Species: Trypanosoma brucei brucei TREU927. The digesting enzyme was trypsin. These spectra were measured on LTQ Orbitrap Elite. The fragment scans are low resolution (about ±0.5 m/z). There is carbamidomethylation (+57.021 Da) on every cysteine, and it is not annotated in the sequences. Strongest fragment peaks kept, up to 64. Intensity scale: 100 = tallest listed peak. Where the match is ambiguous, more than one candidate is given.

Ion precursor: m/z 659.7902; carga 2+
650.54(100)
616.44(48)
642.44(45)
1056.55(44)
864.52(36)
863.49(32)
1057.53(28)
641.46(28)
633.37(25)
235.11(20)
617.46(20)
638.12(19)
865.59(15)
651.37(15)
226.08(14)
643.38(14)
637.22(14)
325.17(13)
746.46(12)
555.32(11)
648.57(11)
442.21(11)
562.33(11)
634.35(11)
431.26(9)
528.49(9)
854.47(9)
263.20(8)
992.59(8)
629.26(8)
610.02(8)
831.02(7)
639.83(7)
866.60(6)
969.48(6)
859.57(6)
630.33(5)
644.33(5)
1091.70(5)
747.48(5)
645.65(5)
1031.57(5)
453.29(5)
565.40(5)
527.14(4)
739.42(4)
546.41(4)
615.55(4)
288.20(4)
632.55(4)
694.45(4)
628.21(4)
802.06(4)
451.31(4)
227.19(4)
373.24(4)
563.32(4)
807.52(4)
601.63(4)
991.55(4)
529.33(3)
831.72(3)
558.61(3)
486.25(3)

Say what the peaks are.
m/z 650.54: precursor-18^2+
m/z 1056.55: y(8)
m/z 1057.53: y(8) M+1
m/z 235.11: a(2)
m/z 854.47: y(6)
m/z 263.20: b(2)
m/z 969.48: y(7)
m/z 1031.57: b(8)
m/z 565.40: y(4)
m/z 288.20: y(2)
m/z 694.45: y(5)
m/z 451.31: y(3)

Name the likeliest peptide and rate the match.
YVSDCENYIR (near certain, 99%)

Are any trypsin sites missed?
Count: 0.